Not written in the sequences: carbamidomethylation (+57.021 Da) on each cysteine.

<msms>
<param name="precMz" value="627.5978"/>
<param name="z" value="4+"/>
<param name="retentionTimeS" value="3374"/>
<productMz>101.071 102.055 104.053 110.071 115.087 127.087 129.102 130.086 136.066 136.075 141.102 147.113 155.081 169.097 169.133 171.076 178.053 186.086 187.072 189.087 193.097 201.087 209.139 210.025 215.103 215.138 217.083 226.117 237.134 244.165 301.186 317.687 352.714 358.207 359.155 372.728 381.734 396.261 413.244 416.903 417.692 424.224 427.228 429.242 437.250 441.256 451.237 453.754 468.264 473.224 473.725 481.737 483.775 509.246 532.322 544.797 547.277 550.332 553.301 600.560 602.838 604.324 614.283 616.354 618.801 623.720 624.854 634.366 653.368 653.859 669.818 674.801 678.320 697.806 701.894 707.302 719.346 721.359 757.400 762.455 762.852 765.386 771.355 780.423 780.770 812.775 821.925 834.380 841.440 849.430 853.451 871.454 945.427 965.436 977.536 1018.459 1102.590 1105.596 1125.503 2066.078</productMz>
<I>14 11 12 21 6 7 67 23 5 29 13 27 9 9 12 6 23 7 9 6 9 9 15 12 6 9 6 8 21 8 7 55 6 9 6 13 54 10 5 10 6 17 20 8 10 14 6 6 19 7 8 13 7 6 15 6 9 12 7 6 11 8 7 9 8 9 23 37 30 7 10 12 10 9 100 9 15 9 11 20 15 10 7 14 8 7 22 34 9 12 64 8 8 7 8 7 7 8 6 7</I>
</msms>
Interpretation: APGPTKTPVQQPGPGKIPAQQAGPGK (99%)
Share of listed intensity explained: 40% | Backbone bonds with an ion: 14 of 25 | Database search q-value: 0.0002 | Organism: Homo sapiens | Neutral mass: 2506.362 Da | Residues whose order the peaks leave open: P4-T5, K6-T7, P8-Q10, P12-G13, P14-K16, P18-Q21, P24-G25
Marked peaks: 101.071 (Q immonium), 129.102 (y1-H2O), 130.086 (y1-NH3), 141.102 (a2), 147.113 (y1), 169.097 (b2), 226.117 (b3), 301.186 (y3), 358.207 (y4), 396.261 (int(PGKI)), 416.903 (y13+++), 424.224 (b5), 427.228 (y9++), 429.242 (y5), 437.250 (int(PGPGK)), 468.264 (y15+++), 483.775 (y10++), 544.797 (b11-NH3++), 550.332 (int(PGPGKI)), 553.301 (b11++), 624.854 (y13++), 653.368 (b7), 701.894 (y15++), 757.400 (y16-NH3++), 780.423 (y24+++), 812.775 (y25+++), 853.451 (y9), 977.536 (b10), 1105.596 (b11)

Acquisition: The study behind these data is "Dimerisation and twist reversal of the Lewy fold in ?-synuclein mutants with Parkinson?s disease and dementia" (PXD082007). Derived from Homo sapiens. The sample: material: brain; extract: sarkosyl-insoluble fraction; method: label-free LC-MS/MS, Q Exactive Plus. Cleaved with trypsin. Fragmented by HCD.